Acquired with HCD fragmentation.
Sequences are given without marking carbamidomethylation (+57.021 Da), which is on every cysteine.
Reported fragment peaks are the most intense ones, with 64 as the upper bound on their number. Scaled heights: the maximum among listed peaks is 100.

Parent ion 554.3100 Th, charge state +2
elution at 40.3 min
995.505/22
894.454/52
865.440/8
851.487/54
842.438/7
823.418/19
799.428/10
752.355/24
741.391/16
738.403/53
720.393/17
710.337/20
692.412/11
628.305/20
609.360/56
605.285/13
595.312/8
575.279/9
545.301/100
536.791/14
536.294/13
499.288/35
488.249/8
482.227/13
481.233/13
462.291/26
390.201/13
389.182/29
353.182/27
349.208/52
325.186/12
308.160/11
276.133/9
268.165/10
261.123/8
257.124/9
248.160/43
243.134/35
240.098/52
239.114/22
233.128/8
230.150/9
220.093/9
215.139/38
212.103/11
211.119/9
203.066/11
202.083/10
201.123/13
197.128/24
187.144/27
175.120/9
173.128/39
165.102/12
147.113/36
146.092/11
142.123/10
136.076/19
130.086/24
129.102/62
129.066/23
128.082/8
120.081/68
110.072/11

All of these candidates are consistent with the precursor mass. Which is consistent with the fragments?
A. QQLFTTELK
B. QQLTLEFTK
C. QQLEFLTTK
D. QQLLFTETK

QQLEFLTTK, option C. Matched b and y ions by option: 4 for A, 5 for B, 8 for C and 5 for D.

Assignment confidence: probable
Peak annotations: 147.113 (y1), 248.160 (y2), 349.208 (y3), 462.291 (y4), 609.360 (y5), 738.403 (y6), 851.487 (y7), 257.124 (b2), 129.102 (y1-H2O), 130.086 (y1-NH3), 230.150 (y2-H2O), 720.393 (y6-H2O), 239.114 (b2-H2O), 240.098 (b2-NH3), 353.182 (b3-NH3), 482.227 (b4-NH3), 628.305 (b5-H2O), 741.391 (b6-H2O), 842.438 (b7-H2O), 545.301 (precursor-H2O²⁺), 187.144 (int. LT-CO), 197.128 (int. LT-H2O), 215.139 (int. LT), 243.134 (int. LE), 390.201 (int. LEF), 120.081 (immonium F)